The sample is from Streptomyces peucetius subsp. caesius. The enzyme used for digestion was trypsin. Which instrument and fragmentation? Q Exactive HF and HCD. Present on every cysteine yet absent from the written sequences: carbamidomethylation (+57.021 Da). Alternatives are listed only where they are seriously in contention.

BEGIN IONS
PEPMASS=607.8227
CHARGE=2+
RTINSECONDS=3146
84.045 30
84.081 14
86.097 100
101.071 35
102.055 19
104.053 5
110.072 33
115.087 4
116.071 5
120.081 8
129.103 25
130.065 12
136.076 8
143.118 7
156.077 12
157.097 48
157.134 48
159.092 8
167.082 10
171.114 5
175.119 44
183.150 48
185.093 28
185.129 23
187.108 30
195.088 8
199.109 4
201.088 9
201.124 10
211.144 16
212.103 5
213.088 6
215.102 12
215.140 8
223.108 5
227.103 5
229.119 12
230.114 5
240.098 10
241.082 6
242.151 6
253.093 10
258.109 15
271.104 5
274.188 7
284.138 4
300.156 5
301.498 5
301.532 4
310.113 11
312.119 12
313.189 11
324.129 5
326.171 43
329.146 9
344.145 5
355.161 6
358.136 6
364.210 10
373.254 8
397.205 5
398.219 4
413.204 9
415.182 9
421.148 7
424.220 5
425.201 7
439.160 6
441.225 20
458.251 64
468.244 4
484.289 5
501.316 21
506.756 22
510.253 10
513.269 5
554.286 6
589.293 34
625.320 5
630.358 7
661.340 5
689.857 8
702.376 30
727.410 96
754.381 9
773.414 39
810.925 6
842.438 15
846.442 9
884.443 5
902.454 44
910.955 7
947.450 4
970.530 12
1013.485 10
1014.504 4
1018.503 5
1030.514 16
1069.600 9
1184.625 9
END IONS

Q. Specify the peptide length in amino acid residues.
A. The peptide is 10 residues long.

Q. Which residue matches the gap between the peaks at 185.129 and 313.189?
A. They sit 128.060 apart, and that matches glutamine (Q) (residue mass 128.059).

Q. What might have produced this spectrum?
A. ALQEALMPWR
Certainty: 99%
Alternatives: none found

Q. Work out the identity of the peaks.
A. [(175.119, "y1"), (458.251, "y3"), (589.293, "y4"), (702.376, "y5"), (773.414, "y6"), (902.454, "y7"), (1030.514, "y8"), (185.129, "b2"), (313.189, "b3"), (513.269, "b5"), (441.225, "y3-17"), (884.443, "y7-18"), (1013.485, "y8-17"), (506.756, "y8-18^2"), (424.220, "b4-18"), (425.201, "b4-17"), (157.134, "a2"), (329.146, "QEA internal"), (415.182, "MPW internal"), (84.045, "imm. E-18"), (86.097, "imm. L/I"), (101.071, "imm. Q"), (102.055, "imm. E"), (104.053, "imm. M"), (159.092, "imm. W")]

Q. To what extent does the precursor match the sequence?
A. theoretical_mz=607.8212; error=+2.5 ppm.

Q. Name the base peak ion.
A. mz=86.097; ion=imm. L/I; description=the immonium ion of leucine or isoleucine